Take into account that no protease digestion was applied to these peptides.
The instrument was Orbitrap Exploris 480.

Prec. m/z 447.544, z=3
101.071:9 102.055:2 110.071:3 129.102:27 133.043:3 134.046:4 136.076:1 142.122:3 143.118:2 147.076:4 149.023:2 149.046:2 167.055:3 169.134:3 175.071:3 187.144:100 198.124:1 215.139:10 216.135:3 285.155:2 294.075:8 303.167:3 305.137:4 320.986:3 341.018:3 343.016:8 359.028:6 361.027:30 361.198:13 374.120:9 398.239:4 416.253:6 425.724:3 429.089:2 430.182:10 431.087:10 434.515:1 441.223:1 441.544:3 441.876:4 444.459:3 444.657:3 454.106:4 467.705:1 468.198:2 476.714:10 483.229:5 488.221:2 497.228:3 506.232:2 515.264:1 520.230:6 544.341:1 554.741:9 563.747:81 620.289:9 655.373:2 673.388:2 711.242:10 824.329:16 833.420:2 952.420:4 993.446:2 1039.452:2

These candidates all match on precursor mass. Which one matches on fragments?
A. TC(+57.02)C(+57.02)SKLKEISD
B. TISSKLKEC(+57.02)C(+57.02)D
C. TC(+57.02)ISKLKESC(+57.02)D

Choose B, TISSKLKEC(+57.02)C(+57.02)D.

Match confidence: near certain
Assignments:
- y(1), 134.046
- y(2), 294.075
- y(3), 454.106
- y(5), 711.242
- y(6), 824.329
- y(7), 952.420
- y(7)^2, 476.714
- y(8), 1039.452
- y(8)^2, 520.230
- y(9)^2, 563.747
- y(10)^2, 620.289
- b(2), 215.139
- y(7)-18^2, 467.705
- y(7)-17^2, 468.198
- y(9)-18^2, 554.741
- a(2), 187.144
- parent-18^3, 441.544
- internal-SS-28, 147.076
- internal-SS, 175.071
- internal-SK-18, 198.124
- internal-SK, 216.135
- internal-SSK-18, 285.155
- internal-SSK, 303.167
- internal-ISSK, 416.253
- imm(E), 102.055
- imm(C(cam)), 133.043
- parent-18^3+i, 441.876